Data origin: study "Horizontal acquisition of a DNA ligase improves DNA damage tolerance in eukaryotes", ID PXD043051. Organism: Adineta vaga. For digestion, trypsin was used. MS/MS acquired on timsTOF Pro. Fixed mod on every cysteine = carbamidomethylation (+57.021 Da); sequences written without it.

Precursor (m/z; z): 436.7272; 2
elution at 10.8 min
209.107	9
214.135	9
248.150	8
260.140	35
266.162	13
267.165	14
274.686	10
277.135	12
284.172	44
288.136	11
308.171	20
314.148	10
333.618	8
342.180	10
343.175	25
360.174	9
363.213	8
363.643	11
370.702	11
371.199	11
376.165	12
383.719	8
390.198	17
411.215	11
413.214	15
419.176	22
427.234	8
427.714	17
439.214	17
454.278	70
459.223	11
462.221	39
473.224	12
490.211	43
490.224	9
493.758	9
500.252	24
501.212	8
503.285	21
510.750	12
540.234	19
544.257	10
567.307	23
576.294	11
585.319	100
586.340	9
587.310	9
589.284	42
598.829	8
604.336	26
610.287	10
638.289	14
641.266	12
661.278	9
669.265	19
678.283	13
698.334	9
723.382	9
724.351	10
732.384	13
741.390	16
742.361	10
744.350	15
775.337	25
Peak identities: 284.17 = y2; 454.28 = y4; 585.32 = y5; 732.38 = y6; 288.14 = b3; 419.18 = b4; 490.21 = b5; 589.28 = b6; 266.16 = y2-H2O; 260.14 = a3; 462.22 = a5; 308.17 = internal AVH; 439.21 = internal MAVH
Peptide call: GT[Dehydrated]FMAVHK
Reliability: 90%
Molecular formula: C40H61N11O9S
Calculated mass: 871.4374 Da
Observed mass: 871.440 Da